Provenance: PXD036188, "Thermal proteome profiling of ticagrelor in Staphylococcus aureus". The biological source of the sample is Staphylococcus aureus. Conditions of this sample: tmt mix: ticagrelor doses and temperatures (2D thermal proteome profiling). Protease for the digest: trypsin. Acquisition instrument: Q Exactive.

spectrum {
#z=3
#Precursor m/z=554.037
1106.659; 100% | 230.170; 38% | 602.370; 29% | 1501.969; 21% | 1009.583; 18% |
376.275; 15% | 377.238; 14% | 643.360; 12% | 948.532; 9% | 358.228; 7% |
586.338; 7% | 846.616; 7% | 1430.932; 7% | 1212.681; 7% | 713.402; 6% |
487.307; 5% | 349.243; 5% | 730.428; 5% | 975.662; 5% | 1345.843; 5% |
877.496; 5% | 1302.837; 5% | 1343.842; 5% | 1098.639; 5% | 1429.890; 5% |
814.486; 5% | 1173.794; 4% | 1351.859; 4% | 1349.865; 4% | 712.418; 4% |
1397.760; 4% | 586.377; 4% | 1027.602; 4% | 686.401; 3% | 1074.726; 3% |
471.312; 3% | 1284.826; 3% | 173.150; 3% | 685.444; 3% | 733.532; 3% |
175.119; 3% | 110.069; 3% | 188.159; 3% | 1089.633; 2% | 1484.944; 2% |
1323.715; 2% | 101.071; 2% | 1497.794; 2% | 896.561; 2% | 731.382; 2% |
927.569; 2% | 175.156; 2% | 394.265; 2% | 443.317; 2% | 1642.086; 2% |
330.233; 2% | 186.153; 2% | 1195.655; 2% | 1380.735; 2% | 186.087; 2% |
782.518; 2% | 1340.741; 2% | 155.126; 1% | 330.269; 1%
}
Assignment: (tmt)-KEVVELK(tmt)K(tmt) (confidence 0.80); alternatively K(tmt)EVVELK(tmt)K(tmt) (confidence 0.10)
From protein: Small ribosomal subunit protein uS2 (rpsB, P66543)
Protein positions: 132-139
Species: Staphylococcus aureus
Ion assignments for the leading candidate:
- cleaved tag, 230.170
- a1, 330.269
- y1, 376.275
- b2, 487.307
- b3, 586.377
- b4, 685.444
- y2, 733.532
- b5, 814.486
- y3, 846.616
- b6, 927.569
- y4, 975.662
- y5, 1074.726
- y6, 1173.794
- b7, 1284.826
- y7, 1302.837